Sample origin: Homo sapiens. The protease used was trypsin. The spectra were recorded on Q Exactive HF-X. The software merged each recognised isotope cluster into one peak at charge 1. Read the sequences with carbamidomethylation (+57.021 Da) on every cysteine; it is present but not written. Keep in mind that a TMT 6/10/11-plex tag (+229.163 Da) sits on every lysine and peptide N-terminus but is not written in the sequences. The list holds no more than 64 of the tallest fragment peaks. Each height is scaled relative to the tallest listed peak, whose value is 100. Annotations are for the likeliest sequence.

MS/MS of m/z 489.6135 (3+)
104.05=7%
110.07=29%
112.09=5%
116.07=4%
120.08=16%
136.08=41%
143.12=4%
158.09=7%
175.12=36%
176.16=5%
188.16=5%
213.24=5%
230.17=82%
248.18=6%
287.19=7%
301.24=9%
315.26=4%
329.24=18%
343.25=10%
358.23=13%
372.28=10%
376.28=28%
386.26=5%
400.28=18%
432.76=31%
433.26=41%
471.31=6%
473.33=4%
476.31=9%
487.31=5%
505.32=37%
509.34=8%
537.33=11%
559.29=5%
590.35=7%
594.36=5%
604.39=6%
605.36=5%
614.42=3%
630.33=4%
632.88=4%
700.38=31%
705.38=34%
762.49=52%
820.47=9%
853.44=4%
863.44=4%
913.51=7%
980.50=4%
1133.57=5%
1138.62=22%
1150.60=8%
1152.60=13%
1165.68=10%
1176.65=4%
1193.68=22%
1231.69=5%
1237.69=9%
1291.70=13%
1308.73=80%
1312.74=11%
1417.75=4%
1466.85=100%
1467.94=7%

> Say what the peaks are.
ion	m/z
y1	376.28
y2	505.32
y3	604.39
b1	358.23
b2	471.31
b4	700.38
b5	863.44
y2-H2O	487.31
Y immonium	136.08
tag ion	230.17

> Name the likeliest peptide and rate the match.
QINDYVEK (confident)

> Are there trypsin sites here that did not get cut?
The peptide contains none.